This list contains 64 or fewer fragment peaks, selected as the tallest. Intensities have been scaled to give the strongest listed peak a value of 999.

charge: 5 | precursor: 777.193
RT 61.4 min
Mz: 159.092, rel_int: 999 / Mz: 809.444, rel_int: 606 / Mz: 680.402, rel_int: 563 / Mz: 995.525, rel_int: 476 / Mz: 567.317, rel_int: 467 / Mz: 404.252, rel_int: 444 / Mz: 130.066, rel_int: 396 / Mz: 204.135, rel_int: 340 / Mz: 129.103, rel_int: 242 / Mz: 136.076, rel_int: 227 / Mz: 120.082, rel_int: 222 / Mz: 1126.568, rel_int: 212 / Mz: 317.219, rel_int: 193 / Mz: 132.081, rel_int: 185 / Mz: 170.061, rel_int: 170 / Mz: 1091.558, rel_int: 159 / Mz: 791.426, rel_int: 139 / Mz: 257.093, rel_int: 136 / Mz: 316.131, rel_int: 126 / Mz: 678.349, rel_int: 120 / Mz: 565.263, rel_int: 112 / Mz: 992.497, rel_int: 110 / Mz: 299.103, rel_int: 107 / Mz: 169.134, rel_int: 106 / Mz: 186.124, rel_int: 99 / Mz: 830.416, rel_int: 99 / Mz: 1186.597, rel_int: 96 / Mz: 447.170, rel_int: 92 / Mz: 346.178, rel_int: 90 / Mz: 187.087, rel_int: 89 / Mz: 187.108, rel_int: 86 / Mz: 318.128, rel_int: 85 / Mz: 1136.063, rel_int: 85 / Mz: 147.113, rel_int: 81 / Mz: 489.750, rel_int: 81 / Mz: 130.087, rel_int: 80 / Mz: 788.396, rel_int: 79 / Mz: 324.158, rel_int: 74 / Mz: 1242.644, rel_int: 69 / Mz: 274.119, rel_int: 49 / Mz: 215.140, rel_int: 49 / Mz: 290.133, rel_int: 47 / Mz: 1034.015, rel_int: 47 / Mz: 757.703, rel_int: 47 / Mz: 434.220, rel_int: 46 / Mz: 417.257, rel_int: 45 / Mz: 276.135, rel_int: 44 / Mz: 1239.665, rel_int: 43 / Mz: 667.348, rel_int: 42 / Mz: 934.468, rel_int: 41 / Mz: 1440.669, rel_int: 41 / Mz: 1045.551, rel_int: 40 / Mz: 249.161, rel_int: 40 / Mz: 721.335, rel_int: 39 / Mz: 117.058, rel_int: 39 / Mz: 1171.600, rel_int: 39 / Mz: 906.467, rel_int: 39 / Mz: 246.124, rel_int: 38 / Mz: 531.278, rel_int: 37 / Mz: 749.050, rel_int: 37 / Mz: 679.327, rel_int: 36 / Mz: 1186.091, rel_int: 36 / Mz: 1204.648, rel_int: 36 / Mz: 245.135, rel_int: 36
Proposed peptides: {"WSPPEVLMYSKFSSKSDIWAFGVLMWEIYSLGK": 0.90}
PTMs: none | Chemical formula: C186H269N39O48S2 | Matched intensity: 67% | Backbone bonds with an ion: 10 of 32 | From protein: Tyrosine-protein kinase BTK (BTK, Q06187) | Position in protein: 563-595 | Observed mass: 3880.929 Da
Identified fragments:
159.09 imm(W)
809.44 y7
680.40 y6
995.53 y8
567.32 y5
404.25 y4
204.14 y2
129.10 y1-H2O
136.08 imm(Y)
120.08 imm(F)
1126.57 y9
317.22 y3
791.43 y7-H2O
316.13 int WE
186.12 y2-H2O
447.17 int MWE
187.11 y2-NH3
318.13 int MW
147.11 y1
489.75 y8-NH3++
130.09 y1-NH3
324.16 int PPE
274.12 b2
290.13 int MW-CO
276.14 int AFG
667.35 int PPEVLM
246.12 a2
245.14 int LM

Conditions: Species: Homo sapiens. Digestion was done with trypsin. Method used for fragmentation: HCD.